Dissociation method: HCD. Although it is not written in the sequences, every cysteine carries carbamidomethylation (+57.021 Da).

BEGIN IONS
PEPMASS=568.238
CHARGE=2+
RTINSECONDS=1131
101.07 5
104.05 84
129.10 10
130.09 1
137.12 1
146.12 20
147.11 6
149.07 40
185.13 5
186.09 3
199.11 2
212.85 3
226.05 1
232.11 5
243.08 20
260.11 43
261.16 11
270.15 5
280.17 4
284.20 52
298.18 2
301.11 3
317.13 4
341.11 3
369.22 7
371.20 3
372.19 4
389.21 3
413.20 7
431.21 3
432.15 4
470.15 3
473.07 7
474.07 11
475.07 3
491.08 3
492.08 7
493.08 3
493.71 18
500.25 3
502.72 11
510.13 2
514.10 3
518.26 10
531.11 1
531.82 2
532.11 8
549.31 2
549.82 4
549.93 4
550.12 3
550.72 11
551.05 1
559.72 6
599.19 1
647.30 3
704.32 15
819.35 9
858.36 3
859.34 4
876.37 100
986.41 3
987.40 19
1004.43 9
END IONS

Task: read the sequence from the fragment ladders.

Neutral precursor mass: 1134.461 Da, from m/z 568.238 at charge 2+.

y ladder as read from the C-terminus, with water plus a proton (19.018) as the base:
y1 147.11: +128.09 = K
y2 261.16: +114.05 = N
y3 389.21: +128.05 = Q
y4 518.26: +129.05 = E
y5 647.30: +129.04 = E
y6 704.32: +57.02 = G
y7 819.35: +115.03 = D
y8 876.37: +57.02 = G
y9 1004.43: +128.06 = Q
MH+ - last y ion: 131.04 = M

b ions read from the N-terminal end; the starting point is a proton (1.007):
b2 260.11: +259.10 = maybe C(+57.02) + V, or M + Q; order not shown
b3 317.13: +57.02 = G
b4 432.15: +115.02 = D

Record: peptide MQGDGEEQNK, matched; mass 1134.461 Da, calculated.

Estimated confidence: 0.99
Ions assigned:
147.11: y1
261.16: y2
389.21: y3
518.26: y4
647.30: y5
704.32: y6
819.35: y7
876.37: y8
1004.43: y9
502.72: y9^2+
260.11: b2
317.13: b3
432.15: b4
129.10: y1-H2O
130.09: y1-NH3
371.20: y3-H2O
372.19: y3-NH3
500.25: y4-H2O
858.36: y8-H2O
859.34: y8-NH3
986.41: y9-H2O
987.40: y9-NH3
493.71: y9-H2O^2+
243.08: b2-NH3
232.11: a2
559.72: precursor-NH3^2+
186.09: QG internal
301.11: QGD internal
101.07: Imm-Q
104.05: Imm-M